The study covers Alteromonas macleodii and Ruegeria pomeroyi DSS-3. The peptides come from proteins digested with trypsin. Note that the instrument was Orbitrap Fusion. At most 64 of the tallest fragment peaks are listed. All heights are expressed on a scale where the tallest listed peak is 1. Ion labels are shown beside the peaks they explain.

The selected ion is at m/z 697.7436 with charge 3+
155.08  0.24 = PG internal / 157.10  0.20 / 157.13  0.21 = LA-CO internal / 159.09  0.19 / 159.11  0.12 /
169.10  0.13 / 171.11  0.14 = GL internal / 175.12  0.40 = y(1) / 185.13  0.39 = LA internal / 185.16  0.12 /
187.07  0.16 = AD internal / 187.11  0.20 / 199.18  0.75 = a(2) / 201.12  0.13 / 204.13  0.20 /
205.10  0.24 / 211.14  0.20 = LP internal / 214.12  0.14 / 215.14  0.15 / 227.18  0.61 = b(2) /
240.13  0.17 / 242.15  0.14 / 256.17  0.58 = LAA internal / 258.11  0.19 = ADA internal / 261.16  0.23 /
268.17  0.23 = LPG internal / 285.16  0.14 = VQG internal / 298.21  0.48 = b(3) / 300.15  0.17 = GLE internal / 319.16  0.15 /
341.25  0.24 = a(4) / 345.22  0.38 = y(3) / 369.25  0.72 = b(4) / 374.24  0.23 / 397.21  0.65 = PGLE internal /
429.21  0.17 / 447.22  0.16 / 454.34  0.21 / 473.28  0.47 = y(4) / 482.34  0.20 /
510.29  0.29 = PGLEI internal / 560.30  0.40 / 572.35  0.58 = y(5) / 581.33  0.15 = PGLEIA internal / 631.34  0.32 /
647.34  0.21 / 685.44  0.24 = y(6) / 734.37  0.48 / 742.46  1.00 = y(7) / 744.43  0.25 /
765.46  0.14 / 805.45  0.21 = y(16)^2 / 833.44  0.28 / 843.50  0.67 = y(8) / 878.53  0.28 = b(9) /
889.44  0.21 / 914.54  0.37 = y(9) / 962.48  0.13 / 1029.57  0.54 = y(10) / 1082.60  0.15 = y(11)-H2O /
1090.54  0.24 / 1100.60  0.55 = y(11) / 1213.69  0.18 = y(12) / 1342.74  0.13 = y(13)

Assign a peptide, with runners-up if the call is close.
LLAALPGLEIADATGLVQGLR (confident, 99%)

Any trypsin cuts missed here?
Count: 0.

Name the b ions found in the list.
b2, b3, b4 and b9.

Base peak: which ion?
The peak at m/z 742.46 belongs to y(7), i.e. the last 7 residues (GLVQGLR), charge 1+.

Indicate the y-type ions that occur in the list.
y1, y3, y4, y5, y6, y7, y8, y9, y10, y11, y12, y13 and y16.